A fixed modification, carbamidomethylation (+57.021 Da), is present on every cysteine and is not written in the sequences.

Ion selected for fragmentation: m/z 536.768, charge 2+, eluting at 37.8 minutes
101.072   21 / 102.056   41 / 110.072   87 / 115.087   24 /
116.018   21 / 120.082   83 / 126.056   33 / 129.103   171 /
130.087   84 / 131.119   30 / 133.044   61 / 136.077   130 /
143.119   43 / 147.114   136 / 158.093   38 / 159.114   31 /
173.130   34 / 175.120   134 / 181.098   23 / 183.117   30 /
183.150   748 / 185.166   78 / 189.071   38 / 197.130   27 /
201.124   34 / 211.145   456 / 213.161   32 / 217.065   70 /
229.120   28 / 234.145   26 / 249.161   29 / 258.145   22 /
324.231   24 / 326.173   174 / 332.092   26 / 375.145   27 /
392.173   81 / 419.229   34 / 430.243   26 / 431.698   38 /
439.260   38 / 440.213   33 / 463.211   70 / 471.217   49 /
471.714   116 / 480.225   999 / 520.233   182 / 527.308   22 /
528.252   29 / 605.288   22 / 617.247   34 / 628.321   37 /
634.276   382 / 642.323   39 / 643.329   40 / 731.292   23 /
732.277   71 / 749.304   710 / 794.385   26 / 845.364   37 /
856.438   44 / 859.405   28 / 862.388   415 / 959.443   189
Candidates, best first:
* IPLN(deam)NGAGCR (confidence 0.99)
Explained intensity: 74%; From protein: Endoplasmic reticulum-Golgi intermediate compartment protein 1 (ERGIC1, Q969X5); Position in protein: 107-116
Marked peaks:
mz,ion
175.120,y1
392.173,y3
463.211,y4
520.233,y5
634.276,y6
749.304,y7
862.388,y8
431.698,y8++
959.443,y9
480.225,y9++
211.145,b2
324.231,b3
439.260,b4
158.093,y1-NH3
375.145,y3-NH3
617.247,y6-NH3
732.277,y7-NH3
845.364,y8-NH3
471.714,y9-NH3++
183.150,a2
528.252,prec-NH3++
201.124,internal LN(deam)-CO
229.120,internal LN(deam)
326.173,internal PLN(deam)
133.044,immonium C(cam)

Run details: Sample organism: Homo sapiens. Experimental condition: method: Q Exactive, LC-MS/MS. Proteolytic enzyme: trypsin. Fragmentation type: HCD.